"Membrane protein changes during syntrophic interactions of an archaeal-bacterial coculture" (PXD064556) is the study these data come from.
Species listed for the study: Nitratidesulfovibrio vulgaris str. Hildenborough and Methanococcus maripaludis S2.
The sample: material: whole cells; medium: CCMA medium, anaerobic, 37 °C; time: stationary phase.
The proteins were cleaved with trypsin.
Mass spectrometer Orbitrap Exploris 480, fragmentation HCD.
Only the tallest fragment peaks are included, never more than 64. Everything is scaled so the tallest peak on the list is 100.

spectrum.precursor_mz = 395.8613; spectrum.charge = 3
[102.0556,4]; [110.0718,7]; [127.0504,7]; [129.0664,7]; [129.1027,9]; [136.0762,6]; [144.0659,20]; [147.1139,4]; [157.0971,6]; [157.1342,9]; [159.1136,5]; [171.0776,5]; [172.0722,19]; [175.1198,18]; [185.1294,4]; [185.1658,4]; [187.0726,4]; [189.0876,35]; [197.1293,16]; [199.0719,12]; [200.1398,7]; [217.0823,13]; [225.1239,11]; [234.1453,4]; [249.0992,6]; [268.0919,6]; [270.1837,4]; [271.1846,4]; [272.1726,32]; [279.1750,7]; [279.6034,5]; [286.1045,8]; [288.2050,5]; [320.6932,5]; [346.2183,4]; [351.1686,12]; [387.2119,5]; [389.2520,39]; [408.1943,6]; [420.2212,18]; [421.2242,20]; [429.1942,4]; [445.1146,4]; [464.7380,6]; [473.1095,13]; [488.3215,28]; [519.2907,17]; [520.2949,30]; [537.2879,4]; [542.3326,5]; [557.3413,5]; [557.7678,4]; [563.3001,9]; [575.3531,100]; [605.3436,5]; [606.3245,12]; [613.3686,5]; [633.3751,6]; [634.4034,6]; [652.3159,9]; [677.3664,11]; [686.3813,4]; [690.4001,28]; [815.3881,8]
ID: AGELYDQHRP
Estimated confidence: highly likely, 90%
Competing matches: n/a
Mods: none | Backbone bonds with an ion: 7 of 9 | Source protein: Lipoprotein-releasing system ATP-binding protein LolD (lolD, Q729H7) | Organism: Nitratidesulfovibrio vulgaris | Residues the ladder does not order: Q7-H8, R9-P10
Peak labels:
272.1726 y2
537.2879 y4
652.3159 y5
815.3881 y6
408.1943 y6²⁺
464.7380 y7²⁺
557.7678 y9²⁺
129.0664 b2
102.0556 imm(E)
110.0718 imm(H)
136.0762 imm(Y)